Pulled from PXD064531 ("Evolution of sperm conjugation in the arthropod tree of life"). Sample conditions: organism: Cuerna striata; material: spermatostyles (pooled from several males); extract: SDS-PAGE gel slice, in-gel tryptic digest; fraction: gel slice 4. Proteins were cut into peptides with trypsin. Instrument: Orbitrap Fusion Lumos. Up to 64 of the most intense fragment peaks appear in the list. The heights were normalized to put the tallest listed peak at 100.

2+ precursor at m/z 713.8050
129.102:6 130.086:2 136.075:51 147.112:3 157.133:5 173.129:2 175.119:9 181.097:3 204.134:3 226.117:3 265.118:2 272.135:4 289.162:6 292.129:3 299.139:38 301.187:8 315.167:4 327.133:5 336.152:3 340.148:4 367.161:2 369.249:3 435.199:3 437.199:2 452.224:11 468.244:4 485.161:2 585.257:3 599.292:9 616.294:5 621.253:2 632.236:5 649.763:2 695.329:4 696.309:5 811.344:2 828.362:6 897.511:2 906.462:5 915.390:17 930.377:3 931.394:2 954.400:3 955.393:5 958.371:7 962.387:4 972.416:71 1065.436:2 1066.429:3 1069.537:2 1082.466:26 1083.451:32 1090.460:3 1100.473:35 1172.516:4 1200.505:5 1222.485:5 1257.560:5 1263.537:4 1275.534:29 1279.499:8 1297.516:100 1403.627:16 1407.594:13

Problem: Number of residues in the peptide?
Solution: Its length is 11 residues.

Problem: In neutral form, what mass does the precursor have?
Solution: 1425.595 Da. Working: subtract the proton mass 1.00728 from the m/z, then multiply by 2.

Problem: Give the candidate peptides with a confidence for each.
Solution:
1. YYQGSDNFYNR [almost certain]

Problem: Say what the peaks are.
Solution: 972.416 = y8, 136.075 = imm. Y, 299.139 = a2, 1100.473 = y9, 1083.451 = y9-17, 1082.466 = y9-18, 915.390 = y7, 452.224 = y3, 599.292 = y4, 175.119 = y1, 828.362 = y6, 289.162 = y2, 955.393 = y8-17, 696.309 = y5-17, 327.133 = b2, 1263.537 = y10, 272.135 = y2-17, 954.400 = y8-18, 292.129 = internal YQ, 435.199 = y3-17

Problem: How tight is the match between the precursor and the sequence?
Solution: The computed m/z is 713.8047; the error is therefore +0.4 ppm.

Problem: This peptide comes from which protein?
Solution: Uncharacterized protein (g.16032, A0A1B6H2X9, Cuerna arida), residues 180 to 190.

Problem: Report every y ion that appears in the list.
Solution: y1, y2, y3, y4, y6, y7, y8, y9 and y10.

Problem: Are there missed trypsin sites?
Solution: Count: 0.